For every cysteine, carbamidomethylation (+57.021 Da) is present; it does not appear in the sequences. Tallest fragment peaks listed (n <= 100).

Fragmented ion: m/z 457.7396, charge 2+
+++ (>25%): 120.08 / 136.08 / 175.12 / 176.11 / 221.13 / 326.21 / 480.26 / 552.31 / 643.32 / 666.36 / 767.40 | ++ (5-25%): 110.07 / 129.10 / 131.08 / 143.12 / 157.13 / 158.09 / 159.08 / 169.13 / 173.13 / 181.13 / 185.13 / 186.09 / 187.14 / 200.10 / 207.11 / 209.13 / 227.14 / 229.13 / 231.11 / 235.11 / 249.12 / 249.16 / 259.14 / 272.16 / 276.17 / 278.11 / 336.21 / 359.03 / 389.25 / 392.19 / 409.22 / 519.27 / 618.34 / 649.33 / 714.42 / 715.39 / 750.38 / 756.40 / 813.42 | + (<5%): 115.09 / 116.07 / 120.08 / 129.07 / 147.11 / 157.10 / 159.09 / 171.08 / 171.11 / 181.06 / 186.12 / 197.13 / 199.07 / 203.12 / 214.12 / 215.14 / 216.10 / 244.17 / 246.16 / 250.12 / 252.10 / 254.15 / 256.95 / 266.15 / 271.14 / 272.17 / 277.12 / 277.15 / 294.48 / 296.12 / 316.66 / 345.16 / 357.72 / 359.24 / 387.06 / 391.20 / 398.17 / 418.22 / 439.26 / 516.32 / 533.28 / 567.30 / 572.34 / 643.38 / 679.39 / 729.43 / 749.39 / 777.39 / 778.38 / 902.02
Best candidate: TGLYAYAR (near certain)
Mods: none | Molecular formula: C42H63N11O12 | Cleavages seen: 7 of 7 | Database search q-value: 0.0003 | Protein match: Protein-S-isoprenylcysteine O-methyltransferase (A0A0F7SV90) | Protein positions: 196-203 | Taxon: Phaffia rhodozyma | Precursor neutral mass: 913.465 Da | Order taken from the database: none
Peak assignments: 643.32 -> y5, 480.26 -> y4, 175.12 -> y1, 136.08 -> Y immonium, 159.08 -> b2, 409.22 -> y3, 813.42 -> y7, 756.40 -> y6, 272.16 -> b3, 131.08 -> a2, 158.09 -> y1-NH3, 392.19 -> y3-NH3, 229.13 -> y2-NH3, 246.16 -> y2, 244.17 -> a3, 254.15 -> b3-H2O, 398.17 -> int. YAY

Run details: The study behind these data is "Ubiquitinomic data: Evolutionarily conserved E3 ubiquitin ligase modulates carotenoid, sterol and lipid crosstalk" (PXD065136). Organism of origin: Phaffia rhodozyma. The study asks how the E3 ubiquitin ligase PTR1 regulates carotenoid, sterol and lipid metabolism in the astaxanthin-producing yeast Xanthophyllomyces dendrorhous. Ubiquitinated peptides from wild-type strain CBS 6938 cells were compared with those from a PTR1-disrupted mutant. Digestion: trypsin. Instrument = Q Exactive HF-X; fragmentation = HCD.